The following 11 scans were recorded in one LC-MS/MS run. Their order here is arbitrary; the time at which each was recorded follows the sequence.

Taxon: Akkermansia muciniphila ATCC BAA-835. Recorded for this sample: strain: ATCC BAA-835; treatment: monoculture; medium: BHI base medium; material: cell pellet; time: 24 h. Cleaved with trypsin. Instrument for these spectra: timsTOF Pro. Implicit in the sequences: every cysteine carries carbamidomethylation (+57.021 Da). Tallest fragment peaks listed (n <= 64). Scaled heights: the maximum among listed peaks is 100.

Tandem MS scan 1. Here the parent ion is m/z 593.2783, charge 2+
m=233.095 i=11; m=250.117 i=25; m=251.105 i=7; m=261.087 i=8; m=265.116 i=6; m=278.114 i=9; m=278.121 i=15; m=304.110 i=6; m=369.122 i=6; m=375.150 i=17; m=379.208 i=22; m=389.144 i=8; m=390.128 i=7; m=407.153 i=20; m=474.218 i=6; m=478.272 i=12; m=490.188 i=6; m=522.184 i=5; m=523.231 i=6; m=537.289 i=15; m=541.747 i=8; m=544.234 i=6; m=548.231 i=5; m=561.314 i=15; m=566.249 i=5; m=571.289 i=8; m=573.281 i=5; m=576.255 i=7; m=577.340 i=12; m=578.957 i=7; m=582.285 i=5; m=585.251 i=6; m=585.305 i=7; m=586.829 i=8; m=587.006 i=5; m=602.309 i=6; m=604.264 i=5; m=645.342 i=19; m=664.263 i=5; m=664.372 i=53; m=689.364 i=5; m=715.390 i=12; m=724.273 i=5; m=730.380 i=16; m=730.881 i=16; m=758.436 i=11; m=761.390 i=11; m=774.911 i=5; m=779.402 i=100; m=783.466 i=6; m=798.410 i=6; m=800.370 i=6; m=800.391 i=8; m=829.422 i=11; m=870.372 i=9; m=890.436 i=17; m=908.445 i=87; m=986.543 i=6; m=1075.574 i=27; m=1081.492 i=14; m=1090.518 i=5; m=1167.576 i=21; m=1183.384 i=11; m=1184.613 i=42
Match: NYEDSVVFGR [secure]
Identified fragments: 379.21 = y3+; 478.27 = y4+; 577.34 = y5+; 664.37 = y6+; 779.40 = y7+; 908.45 = y8+; 278.11 = b2+; 407.15 = b3+; 522.18 = b4+; 761.39 = y7-H2O+; 890.44 = y8-H2O+; 261.09 = b2-NH3+; 389.14 = b3-H2O+; 390.13 = b3-NH3+; 250.12 = a2+
tR = 15.0 min

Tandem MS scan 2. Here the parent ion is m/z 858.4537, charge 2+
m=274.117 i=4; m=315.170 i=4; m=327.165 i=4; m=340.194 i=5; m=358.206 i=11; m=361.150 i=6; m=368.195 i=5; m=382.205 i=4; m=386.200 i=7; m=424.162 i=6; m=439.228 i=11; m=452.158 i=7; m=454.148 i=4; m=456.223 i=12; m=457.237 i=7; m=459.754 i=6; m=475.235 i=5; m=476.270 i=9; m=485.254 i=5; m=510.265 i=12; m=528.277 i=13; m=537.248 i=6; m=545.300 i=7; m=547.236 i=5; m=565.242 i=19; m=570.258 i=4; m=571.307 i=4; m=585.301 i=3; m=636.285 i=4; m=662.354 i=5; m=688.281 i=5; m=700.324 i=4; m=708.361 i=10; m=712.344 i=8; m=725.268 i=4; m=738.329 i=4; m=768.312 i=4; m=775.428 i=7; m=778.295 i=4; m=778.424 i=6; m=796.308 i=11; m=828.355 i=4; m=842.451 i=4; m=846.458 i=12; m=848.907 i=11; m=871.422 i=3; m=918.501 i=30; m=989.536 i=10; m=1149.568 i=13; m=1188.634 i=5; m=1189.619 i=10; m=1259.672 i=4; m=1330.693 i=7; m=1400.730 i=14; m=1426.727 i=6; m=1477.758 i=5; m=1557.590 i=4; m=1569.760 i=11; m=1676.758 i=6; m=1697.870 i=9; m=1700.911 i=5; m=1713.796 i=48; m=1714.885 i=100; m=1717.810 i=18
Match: GASVAAAGDGLALWSIEK [secure]
Identified fragments: 476.27 = y4+; 662.35 = y5+; 775.43 = y6+; 846.46 = y7+; 1188.63 = y11+; 1259.67 = y12+; 1330.69 = y13+; 315.17 = b4+; 386.20 = b5+; 457.24 = b6+; 528.28 = b7+; 585.30 = b8+; 700.32 = b9+; 1569.76 = b17+; 368.20 = b5-H2O+; 439.23 = b6-H2O+; 510.27 = b7-H2O+; 358.21 = a5+
Another precursor seems to contribute: GSFCICAPLYQELR (2+, m/z 857.40): 452.16 = b4+; 545.30 = y4+; 565.24 = b5+; 708.36 = y5+; 725.27 = b6+; 796.31 = b7+; 918.50 = y7+; 989.54 = y8+; 1149.57 = y9+
tR = 21.7 min

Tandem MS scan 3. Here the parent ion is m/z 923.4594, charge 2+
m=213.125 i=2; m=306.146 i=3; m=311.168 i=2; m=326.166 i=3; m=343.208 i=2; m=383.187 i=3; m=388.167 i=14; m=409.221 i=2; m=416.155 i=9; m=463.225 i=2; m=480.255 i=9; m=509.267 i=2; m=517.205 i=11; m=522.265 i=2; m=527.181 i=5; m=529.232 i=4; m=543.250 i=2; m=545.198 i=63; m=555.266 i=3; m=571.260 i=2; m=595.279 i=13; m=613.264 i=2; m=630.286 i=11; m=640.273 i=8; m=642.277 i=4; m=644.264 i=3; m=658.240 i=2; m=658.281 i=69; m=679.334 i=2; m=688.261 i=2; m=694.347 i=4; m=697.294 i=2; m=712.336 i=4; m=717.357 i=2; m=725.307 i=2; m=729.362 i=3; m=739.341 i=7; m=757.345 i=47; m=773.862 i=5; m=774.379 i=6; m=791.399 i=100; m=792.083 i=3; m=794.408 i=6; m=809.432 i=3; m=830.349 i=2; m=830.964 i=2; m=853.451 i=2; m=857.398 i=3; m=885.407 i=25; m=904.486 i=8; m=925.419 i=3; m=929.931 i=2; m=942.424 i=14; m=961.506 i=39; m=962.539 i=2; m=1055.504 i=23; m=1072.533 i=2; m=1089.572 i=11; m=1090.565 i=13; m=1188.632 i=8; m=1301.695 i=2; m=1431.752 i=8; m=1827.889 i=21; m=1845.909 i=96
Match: DGGWEIVQGLPVDAFSR [secure]
Identified fragments: 409.22 = y3+; 480.26 = y4+; 595.28 = y5+; 694.35 = y6+; 791.40 = y7+; 904.49 = y8+; 961.51 = y9+; 1089.57 = y10+; 1188.63 = y11+; 416.16 = b4+; 545.20 = b5+; 658.28 = b6+; 757.35 = b7+; 885.41 = b8+; 942.42 = b9+; 1055.50 = b10+; 463.23 = y4-NH3+; 774.38 = y7-NH3+; 1072.53 = y10-NH3+; 527.18 = b5-H2O+; 640.27 = b6-H2O+; 739.34 = b7-H2O+; 517.21 = a5+; 630.29 = a6+; 1845.91 = p+; 306.15 = internal-AFS
tR = 24.6 min

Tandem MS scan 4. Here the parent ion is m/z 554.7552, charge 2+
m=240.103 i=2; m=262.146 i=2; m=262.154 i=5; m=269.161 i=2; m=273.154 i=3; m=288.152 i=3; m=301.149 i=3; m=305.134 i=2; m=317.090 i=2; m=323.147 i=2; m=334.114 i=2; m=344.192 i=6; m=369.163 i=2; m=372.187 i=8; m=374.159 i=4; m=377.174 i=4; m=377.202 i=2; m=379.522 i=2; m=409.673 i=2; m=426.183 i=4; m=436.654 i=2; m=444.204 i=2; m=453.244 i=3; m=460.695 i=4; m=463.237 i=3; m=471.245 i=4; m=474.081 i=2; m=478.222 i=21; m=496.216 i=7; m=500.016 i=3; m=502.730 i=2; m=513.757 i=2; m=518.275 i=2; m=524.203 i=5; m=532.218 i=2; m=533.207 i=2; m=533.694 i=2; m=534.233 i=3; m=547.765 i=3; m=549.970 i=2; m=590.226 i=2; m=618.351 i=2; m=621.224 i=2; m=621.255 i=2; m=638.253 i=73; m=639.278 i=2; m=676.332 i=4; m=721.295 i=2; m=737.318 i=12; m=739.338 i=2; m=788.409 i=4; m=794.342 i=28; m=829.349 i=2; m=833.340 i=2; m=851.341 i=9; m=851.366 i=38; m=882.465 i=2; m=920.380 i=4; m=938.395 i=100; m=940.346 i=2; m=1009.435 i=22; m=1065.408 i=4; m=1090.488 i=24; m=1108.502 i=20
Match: VASGGVCTDSR [secure]
Identified fragments: 262.15 = y2+; 377.17 = y3+; 478.22 = y4+; 638.25 = y5+; 737.32 = y6+; 369.16 = y6++; 794.34 = y7+; 851.37 = y8+; 426.18 = y8++; 938.40 = y9+; 1009.44 = y10+; 372.19 = b5+; 471.25 = b6+; 621.22 = y5-NH3+; 833.34 = y8-H2O+; 920.38 = y9-H2O+; 460.70 = y9-H2O++; 496.22 = y10-H2O++; 453.24 = b6-H2O+; 829.35 = b9-H2O+; 344.19 = a5+; 1108.50 = p+; 301.15 = internal-SGGV
tR = 6.8 min

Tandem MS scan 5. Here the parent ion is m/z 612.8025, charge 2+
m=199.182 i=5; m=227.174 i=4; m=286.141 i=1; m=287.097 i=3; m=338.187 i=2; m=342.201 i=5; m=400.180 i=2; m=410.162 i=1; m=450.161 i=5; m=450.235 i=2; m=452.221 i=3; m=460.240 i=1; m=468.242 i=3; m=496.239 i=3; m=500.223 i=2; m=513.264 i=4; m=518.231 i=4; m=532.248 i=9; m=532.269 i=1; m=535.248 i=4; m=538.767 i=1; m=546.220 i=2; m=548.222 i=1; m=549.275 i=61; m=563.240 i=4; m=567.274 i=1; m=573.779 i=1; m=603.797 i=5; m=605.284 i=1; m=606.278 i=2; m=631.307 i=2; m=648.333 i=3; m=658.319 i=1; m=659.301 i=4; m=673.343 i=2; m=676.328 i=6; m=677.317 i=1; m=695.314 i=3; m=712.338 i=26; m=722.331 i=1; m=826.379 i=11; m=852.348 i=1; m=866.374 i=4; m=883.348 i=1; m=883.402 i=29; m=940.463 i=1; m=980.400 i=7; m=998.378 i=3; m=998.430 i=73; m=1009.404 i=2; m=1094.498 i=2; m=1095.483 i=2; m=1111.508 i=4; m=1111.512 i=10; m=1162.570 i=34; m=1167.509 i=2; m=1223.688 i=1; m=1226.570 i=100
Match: LIDGNYPNYR [secure]
Identified fragments: 452.22 = y3+; 549.28 = y4+; 712.34 = y5+; 826.38 = y6+; 883.40 = y7+; 998.43 = y8+; 1111.51 = y9+; 227.17 = b2+; 342.20 = b3+; 513.26 = b5+; 676.33 = b6+; 532.25 = y4-NH3+; 695.31 = y5-NH3+; 866.37 = y7-NH3+; 496.24 = b5-NH3+; 658.32 = b6-H2O+; 659.30 = b6-NH3+; 199.18 = a2+; 648.33 = a6+; 603.80 = p-H2O++; 287.10 = internal-DGN; 400.18 = internal-IDGN; 450.16 = internal-DGNY
tR = 12.5 min

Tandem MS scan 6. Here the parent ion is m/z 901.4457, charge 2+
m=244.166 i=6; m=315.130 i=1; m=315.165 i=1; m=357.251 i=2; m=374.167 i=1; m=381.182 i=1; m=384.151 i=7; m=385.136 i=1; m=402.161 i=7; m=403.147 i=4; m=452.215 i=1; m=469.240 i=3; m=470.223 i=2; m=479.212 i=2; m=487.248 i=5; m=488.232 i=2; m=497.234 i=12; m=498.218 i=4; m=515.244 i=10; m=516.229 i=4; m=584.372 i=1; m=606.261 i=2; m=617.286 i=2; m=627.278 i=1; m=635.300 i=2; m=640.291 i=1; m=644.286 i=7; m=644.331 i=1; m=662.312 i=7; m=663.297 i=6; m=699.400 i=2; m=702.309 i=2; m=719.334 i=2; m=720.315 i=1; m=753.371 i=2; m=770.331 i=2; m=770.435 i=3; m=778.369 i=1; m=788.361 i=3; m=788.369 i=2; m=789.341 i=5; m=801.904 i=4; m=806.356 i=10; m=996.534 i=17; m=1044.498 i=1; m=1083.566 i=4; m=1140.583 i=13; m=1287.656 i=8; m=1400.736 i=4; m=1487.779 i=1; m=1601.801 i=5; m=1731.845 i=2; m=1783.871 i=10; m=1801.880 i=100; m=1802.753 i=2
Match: AENSIFGSPEADNLLPK [secure]
Identified fragments: 244.17 = y2+; 357.25 = y3+; 584.37 = y5+; 699.40 = y6+; 770.44 = y7+; 996.53 = y9+; 1083.57 = y10+; 1140.58 = y11+; 1287.66 = y12+; 644.33 = y12++; 1400.74 = y13+; 1487.78 = y14+; 1601.80 = y15+; 315.13 = b3+; 402.16 = b4+; 515.24 = b5+; 662.31 = b6+; 719.33 = b7+; 806.36 = b8+; 384.15 = b4-H2O+; 385.14 = b4-NH3+; 497.23 = b5-H2O+; 498.22 = b5-NH3+; 702.31 = b7-NH3+; 788.36 = b8-H2O+; 789.34 = b8-NH3+; 374.17 = a4+; 487.25 = a5+; 778.37 = a8+; 1801.88 = p+; 315.17 = internal-NSI; 640.29 = internal-PEADNL
tR = 20.8 min

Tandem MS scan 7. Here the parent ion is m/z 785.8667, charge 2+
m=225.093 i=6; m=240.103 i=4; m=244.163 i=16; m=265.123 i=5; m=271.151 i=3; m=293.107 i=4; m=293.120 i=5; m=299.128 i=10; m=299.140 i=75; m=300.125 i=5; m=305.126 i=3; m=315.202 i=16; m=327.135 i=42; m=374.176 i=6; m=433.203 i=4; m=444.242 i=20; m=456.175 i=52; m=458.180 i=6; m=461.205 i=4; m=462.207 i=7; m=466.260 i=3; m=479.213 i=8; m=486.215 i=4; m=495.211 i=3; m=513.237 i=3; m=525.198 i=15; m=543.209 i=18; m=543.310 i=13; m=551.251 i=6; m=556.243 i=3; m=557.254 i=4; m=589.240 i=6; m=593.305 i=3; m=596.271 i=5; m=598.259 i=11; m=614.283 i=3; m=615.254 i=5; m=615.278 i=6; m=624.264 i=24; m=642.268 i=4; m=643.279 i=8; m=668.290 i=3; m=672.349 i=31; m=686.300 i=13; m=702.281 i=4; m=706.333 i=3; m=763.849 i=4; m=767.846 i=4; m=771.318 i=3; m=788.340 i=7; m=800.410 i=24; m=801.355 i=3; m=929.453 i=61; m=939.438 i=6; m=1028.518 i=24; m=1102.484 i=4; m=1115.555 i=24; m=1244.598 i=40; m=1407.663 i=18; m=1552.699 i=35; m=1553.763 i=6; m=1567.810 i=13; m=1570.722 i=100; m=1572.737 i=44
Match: YYESVEQEVEAPK [secure]
Identified fragments: 244.16 = y2+; 315.20 = y3+; 444.24 = y4+; 543.31 = y5+; 672.35 = y6+; 800.41 = y7+; 929.45 = y8+; 1028.52 = y9+; 1115.56 = y10+; 1244.60 = y11+; 1407.66 = y12+; 327.14 = b2+; 456.18 = b3+; 543.21 = b4+; 642.27 = b5+; 771.32 = b6+; 614.28 = y11-NH3++; 525.20 = b4-H2O+; 624.26 = b5-H2O+; 299.14 = a2+; 1570.72 = p+; 479.21 = internal-YESV; 486.22 = internal-VEQE
tR = 13.4 min

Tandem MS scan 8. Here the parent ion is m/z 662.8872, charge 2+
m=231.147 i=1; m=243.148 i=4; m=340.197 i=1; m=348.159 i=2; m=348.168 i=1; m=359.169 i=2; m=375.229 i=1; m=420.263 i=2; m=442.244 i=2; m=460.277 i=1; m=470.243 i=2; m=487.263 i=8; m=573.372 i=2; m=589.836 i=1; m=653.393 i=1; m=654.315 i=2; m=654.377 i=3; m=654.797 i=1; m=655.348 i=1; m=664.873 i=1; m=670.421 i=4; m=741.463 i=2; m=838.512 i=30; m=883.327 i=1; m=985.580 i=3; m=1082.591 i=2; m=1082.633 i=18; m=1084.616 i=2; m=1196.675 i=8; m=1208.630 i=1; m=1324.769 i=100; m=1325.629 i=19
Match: KNPFPAPVLSVR [secure]
Identified fragments: 573.37 = y5+; 670.42 = y6+; 741.46 = y7+; 838.51 = y8+; 985.58 = y9+; 1082.63 = y10+; 1196.68 = y11+; 243.15 = b2+; 340.20 = b3+; 487.26 = b4+; 655.35 = b6+; 653.39 = y6-NH3+; 589.84 = y11-H2O++; 470.24 = b4-NH3+; 654.38 = p-NH3++; 1324.77 = p+; 359.17 = internal-NPF
tR = 17.5 min

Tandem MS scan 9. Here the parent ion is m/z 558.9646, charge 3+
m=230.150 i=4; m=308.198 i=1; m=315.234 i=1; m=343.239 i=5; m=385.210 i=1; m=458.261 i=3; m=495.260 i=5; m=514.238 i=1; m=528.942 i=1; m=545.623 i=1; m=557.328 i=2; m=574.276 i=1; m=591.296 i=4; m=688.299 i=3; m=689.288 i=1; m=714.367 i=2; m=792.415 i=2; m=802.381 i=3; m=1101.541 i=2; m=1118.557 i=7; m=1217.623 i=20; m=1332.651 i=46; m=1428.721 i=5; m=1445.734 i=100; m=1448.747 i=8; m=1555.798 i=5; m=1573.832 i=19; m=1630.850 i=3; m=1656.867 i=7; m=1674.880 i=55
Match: TKLDVEGILDEMRR [secure]
Identified fragments: 591.30 = y4+; 495.26 = y8++; 1118.56 = y9+; 1217.62 = y10+; 1332.65 = y11+; 1445.73 = y12+; 1573.83 = y13+; 230.15 = b2+; 343.24 = b3+; 458.26 = b4+; 557.33 = b5+; 574.28 = y4-NH3+; 802.38 = y6-NH3+; 1101.54 = y9-NH3+; 1428.72 = y12-NH3+; 714.37 = y12-H2O++; 1555.80 = y13-H2O+; 315.23 = a3+; 1674.88 = p+
tR = 19.9 min

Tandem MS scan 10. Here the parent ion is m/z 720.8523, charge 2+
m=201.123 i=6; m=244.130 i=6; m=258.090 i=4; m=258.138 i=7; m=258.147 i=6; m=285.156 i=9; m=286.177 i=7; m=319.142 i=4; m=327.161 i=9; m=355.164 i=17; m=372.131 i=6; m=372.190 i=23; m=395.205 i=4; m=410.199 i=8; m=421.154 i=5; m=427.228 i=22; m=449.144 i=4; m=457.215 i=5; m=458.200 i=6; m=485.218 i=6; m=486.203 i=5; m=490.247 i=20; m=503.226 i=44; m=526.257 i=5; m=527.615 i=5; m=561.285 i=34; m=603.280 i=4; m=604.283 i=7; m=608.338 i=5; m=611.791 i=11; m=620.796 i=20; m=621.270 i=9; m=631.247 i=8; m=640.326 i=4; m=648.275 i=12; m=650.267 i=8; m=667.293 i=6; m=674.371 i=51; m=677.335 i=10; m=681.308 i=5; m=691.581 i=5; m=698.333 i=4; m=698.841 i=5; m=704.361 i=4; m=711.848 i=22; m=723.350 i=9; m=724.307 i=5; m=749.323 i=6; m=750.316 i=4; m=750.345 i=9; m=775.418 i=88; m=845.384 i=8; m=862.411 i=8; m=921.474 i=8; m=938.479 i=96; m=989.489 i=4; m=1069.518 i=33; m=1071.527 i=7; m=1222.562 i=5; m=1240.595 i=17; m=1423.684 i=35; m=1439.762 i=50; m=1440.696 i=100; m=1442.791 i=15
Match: SLGNMYTLADLDK [secure]
Identified fragments: 490.25 = y4+; 561.29 = y5+; 674.37 = y6+; 775.42 = y7+; 938.48 = y8+; 1069.52 = y9+; 1240.60 = y11+; 620.80 = y11++; 677.34 = y12++; 201.12 = b2+; 258.15 = b3+; 372.19 = b4+; 503.23 = b5+; 244.13 = y2-H2O+; 526.26 = y9-H2O++; 1222.56 = y11-H2O+; 611.79 = y11-H2O++; 355.16 = b4-NH3+; 485.22 = b5-H2O+; 486.20 = b5-NH3+; 648.28 = b6-H2O+; 749.32 = b7-H2O+; 750.32 = b7-NH3+; 862.41 = b8-H2O+; 711.85 = p-H2O++; 1440.70 = p+; 285.16 = internal-LGN; 286.18 = internal-TLA
tR = 19.8 min

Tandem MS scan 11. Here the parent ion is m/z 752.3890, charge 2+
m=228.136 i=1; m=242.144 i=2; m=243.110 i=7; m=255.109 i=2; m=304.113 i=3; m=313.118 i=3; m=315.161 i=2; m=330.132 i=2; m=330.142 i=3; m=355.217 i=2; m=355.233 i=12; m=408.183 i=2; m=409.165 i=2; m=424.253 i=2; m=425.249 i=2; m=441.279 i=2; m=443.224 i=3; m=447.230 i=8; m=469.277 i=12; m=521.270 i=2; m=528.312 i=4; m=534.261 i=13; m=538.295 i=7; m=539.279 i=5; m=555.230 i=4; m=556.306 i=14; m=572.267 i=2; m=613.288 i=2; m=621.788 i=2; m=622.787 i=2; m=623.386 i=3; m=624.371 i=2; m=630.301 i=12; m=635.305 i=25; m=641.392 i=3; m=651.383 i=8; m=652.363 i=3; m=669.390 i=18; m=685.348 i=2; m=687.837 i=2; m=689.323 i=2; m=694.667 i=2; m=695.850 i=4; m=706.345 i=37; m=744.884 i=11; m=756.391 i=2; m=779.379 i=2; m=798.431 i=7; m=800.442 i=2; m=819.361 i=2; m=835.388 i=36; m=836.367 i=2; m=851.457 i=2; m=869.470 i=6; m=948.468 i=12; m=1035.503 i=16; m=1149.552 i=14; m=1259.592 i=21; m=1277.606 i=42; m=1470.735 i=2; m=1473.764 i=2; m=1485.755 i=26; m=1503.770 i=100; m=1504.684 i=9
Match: LLQNSLEATSGNTR [secure]
Identified fragments: 447.23 = y4+; 534.26 = y5+; 635.31 = y6+; 706.35 = y7+; 835.39 = y8+; 948.47 = y9+; 1035.50 = y10+; 1149.55 = y11+; 1277.61 = y12+; 695.85 = y13++; 355.23 = b3+; 469.28 = b4+; 556.31 = b5+; 669.39 = b6+; 798.43 = b7+; 869.47 = b8+; 689.32 = y7-NH3+; 1259.59 = y12-H2O+; 630.30 = y12-H2O++; 538.30 = b5-H2O+; 539.28 = b5-NH3+; 651.38 = b6-H2O+; 652.36 = b6-NH3+; 851.46 = b8-H2O+; 441.28 = a4+; 528.31 = a5+; 641.39 = a6+; 1503.77 = p+; 243.11 = internal-QN; 330.14 = internal-QNS; 443.22 = internal-LQNS
tR = 12.5 min